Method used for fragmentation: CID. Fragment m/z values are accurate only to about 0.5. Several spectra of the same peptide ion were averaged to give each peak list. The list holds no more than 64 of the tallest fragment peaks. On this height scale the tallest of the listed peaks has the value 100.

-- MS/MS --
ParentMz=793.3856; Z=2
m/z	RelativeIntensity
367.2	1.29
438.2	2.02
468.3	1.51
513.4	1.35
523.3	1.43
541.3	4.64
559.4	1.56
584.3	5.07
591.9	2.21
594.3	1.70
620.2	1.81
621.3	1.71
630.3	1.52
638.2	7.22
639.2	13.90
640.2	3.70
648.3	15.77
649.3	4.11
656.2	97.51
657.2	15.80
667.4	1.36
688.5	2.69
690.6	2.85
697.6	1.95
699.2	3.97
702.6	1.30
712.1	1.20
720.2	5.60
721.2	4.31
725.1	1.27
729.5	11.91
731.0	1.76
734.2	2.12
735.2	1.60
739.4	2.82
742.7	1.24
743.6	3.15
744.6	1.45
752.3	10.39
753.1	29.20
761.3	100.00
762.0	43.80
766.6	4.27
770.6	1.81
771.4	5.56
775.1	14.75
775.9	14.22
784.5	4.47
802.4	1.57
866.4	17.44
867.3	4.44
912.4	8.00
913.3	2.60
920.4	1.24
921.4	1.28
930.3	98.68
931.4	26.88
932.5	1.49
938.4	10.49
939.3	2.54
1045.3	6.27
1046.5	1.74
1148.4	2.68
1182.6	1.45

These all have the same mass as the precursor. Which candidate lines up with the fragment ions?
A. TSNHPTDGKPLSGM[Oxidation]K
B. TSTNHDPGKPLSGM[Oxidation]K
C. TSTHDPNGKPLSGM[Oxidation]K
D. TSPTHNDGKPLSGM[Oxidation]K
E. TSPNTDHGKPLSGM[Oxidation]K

TSTNHDPGKPLSGM[Oxidation]K, candidate B. Count of matched b and y ions: 9 for A, 15 for B, 10 for C, 9 for D and 8 for E.

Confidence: 99%
Identified fragments:
930.3 → y9
656.2 → b6
753.1 → b7
931.4 → y9 13C
657.2 → b6 13C
648.3 → y6
639.2 → b6-NH3
938.4 → b9
912.4 → y9-H2O
638.2 → b6-H2O
1045.3 → y10
541.3 → b5
784.5 → precursor-H2O++
649.3 → y6 13C
699.2 → y13++
640.2 → b6-NH3 13C
1148.4 → b11
913.3 → y9-H2O 13C
939.3 → b9 13C
591.9 → y11++
438.2 → y4
1046.5 → y10 13C